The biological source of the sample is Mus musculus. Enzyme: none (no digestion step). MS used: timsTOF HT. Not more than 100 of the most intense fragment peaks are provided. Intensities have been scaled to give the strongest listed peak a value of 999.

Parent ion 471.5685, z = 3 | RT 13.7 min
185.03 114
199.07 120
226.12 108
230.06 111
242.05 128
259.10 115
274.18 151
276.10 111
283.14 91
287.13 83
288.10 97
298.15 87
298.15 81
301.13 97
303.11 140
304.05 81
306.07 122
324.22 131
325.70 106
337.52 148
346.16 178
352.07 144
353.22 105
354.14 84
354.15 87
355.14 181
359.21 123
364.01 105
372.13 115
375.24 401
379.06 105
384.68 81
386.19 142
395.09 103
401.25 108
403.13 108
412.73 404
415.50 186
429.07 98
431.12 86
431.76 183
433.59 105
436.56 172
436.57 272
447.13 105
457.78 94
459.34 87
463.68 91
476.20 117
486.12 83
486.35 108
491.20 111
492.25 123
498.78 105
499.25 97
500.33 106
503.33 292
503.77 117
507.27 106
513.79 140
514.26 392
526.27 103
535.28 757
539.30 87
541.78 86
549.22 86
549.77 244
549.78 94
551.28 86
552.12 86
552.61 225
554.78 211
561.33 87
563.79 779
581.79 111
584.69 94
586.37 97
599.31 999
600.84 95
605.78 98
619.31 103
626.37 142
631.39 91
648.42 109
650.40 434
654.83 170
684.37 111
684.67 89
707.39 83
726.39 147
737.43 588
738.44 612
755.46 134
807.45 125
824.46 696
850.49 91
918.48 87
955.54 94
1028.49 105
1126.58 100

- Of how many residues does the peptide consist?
  The peptide is 14 residues long.

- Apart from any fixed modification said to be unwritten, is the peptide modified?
  No modification to report.

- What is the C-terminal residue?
  V = valine.

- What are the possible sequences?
  SQAGGGMSSFKTRV
Match confidence: 99%

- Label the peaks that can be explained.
  - y2, 274.18
- y3, 375.24
- y4, 503.33
- y5, 650.40
- y5++, 325.70
- y6, 737.43
- y7, 824.46
- y7++, 412.73
- y10++, 535.28
- y11, 1126.58
- y11++, 563.79
- y12++, 599.31
- b3, 287.13
- y7-NH3, 807.45
- y10-H2O++, 526.27
- y11-H2O++, 554.78
- y13-NH3++, 654.83
- b2-NH3, 199.07
- int. GMS, 276.10

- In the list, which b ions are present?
  b3.

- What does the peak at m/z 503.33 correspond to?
  The ion y4 accounts for m/z 503.33: the last 4 residues (KTRV), charge 1+.

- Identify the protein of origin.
  Seminal vesicle secretory protein 5 (Svs5, P30933), residues 103 to 116.

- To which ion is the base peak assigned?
  Ion: y12++. m/z: 599.31. Corresponds to the last 12 residues (AGGGMSSFKTRV), charge 2+.